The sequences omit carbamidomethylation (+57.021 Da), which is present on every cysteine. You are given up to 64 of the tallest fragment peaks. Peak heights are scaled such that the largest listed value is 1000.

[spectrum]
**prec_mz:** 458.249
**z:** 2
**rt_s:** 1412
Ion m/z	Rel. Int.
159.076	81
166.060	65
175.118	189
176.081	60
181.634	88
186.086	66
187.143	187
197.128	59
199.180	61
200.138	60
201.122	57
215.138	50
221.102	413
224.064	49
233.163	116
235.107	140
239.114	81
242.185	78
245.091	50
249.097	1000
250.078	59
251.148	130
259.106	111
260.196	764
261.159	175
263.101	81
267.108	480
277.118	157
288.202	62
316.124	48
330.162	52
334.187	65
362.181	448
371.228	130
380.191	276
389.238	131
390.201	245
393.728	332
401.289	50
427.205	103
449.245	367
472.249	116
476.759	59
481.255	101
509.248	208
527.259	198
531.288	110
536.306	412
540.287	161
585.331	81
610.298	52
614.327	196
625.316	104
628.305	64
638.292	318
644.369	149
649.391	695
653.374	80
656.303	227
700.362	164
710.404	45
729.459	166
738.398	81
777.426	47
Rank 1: EHLFEIK (99%)
Modifications: none
Molecular formula: C43H66N10O12
Matched intensity: 65%
Backbone bonds with an ion: 5 of 6
Protein: Heat shock protein 70 homolog LHS1 (LHS1, P36016)
Position in protein: 779-785
Neutral mass: 914.483 Da
Peak labels:
b2-H2O	249.10
y2	260.20
y5	649.39
b2	267.11
b3-H2O	362.18
y4	536.31
prec-H2O(2+)	449.25
y6(2+)	393.73
b5-H2O	638.29
b3	380.19
internal-LFE	390.20
b5	656.30
b4-H2O	509.25
b4	527.26
internal-LF	261.16
internal-FE	277.12
y3	389.24
y3-H2O	371.23
internal-HL	251.15
internal-LF-CO	233.16
internal-FE-H2O	259.11
a2	239.11
y2-H2O	242.19
a5	628.31

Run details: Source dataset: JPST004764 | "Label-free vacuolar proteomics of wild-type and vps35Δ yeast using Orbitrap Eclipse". Source species: Saccharomyces cerevisiae. Conditions of this sample: strain: BY4741; material: isolated vacuoles; genotype: vps35 deletion; time: stationary phase. The peptides result from digestion with trypsin. For these measurements the instrument was Orbitrap Eclipse and fragmentation was done by HCD.